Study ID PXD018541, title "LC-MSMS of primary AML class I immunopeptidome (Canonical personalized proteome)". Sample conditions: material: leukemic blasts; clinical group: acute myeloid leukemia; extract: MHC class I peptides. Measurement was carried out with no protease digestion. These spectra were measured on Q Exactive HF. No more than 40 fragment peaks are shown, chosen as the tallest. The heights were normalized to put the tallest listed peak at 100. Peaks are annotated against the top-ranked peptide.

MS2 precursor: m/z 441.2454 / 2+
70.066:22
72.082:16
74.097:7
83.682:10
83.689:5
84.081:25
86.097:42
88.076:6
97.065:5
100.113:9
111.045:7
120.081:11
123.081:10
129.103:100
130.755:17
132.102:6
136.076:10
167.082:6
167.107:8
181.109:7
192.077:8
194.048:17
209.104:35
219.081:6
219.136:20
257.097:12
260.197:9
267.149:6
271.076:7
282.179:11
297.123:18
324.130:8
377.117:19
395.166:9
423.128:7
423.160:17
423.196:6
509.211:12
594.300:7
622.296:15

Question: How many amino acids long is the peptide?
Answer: A total of 9 residues.

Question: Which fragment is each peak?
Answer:
| m/z | ion |
|---|---|
| 84.08 | imm. K-NH3 |
| 86.10 | imm. L/I |
| 132.10 | y1 |
| 181.11 | a2 |
| 209.10 | b2 |
| 260.20 | y2 |
| 324.13 | b3 |
| 509.21 | b6 |
| 594.30 | a7 |
| 622.30 | b7 |

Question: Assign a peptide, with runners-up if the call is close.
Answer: AHDGAGLKL, high, 99%

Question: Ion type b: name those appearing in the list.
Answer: b2, b3, b6 and b7.

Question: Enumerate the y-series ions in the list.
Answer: y1 and y2.